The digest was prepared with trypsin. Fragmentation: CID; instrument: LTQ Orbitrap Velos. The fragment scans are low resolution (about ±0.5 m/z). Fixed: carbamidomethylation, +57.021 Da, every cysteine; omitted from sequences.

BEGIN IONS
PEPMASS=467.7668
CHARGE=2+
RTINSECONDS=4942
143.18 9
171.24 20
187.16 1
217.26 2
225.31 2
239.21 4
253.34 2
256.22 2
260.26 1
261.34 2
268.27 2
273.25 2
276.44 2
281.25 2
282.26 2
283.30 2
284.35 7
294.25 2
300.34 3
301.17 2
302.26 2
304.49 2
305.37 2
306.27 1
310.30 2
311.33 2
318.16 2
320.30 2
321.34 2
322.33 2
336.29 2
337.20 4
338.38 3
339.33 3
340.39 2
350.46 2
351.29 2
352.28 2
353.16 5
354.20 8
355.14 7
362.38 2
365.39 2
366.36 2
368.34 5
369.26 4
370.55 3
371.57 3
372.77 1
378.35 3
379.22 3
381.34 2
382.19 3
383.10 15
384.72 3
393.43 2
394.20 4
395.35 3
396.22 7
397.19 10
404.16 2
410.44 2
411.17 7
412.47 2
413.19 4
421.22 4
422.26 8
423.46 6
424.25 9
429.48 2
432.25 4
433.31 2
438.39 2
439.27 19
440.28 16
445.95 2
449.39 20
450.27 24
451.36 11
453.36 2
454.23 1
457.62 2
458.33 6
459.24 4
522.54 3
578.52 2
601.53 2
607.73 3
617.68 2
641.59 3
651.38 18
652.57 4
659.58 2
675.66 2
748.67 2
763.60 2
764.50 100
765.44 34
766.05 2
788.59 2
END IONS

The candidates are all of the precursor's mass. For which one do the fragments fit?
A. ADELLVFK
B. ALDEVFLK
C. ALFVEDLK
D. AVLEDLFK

Option D.

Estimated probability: 98%
Explained peaks:
143.18 a2
171.24 b2
284.35 b3
294.25 y2
383.10 y6^2+
413.19 b4
651.38 y5
652.57 y5 isotope
764.50 y6
765.44 y6 isotope
788.59 b7